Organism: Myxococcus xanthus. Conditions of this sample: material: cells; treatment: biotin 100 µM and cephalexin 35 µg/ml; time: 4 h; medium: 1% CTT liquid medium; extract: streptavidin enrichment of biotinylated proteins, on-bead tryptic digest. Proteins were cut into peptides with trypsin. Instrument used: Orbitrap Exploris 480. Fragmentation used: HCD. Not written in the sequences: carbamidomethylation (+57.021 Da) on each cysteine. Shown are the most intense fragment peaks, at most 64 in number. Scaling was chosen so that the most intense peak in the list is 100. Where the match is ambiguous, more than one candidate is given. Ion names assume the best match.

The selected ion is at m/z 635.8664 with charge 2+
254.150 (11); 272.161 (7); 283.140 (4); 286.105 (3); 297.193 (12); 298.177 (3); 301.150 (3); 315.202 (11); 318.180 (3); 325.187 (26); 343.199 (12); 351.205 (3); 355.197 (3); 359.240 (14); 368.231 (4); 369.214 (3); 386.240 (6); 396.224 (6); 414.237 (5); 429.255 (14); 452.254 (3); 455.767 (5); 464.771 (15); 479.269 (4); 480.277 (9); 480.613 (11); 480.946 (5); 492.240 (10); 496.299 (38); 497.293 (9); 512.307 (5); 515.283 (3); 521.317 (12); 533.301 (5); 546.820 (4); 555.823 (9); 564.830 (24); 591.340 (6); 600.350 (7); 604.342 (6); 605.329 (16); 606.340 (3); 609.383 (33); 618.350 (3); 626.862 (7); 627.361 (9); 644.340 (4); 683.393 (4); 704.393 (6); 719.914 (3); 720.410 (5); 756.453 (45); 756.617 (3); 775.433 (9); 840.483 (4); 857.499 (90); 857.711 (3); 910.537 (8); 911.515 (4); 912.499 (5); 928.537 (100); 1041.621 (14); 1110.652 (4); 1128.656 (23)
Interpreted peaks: 359.240 (y3 +LAR); 496.299 (y4 +H); 609.383 (y5 +I); 756.453 (y6 +F); 857.499 (y7 +T); 429.255 (y7(2+)); 928.537 (y8 +A); 464.771 (y8(2+)); 1041.621 (y9 +L); 521.317 (y9(2+)); 1128.656 (y10 +S); 564.830 (y10(2+)); 600.350 (y11(2+) +A); 343.199 (b4); 414.237 (b5 +A); 515.283 (b6 +T); 775.433 (b8 +FI); 912.499 (b9 +H); 479.269 (y4-17); 840.483 (y7-17); 910.537 (y8-18); 911.515 (y8-17); 455.767 (y8-18(2+)); 512.307 (y9-18(2+)); 1110.652 (y10-18); 555.823 (y10-18(2+)); 591.340 (y11-18(2+)); 325.187 (b4-18); 396.224 (b5-18); 644.340 (b7-18); 315.202 (a4); 386.240 (a5); 626.862 (precursor-18(2+)); 627.361 (precursor-17(2+)); 254.150 (internal ASL-18); 272.161 (internal ASL)
Candidate sequences:
  AASLATFIHLAR, 99%
Molecular formula: C58H95N17O15
Monoisotopic mass: 1269.7194 Da
Error: -0.9 ppm
Intensity explained: 80%
Bonds covered: 9 of 11
From protein: diguanylate cyclase (HNV28_36875, A0A7Y4IR32)
Protein's organism: Myxococcus xanthus
Order not fixed by the main ion series: L10-R12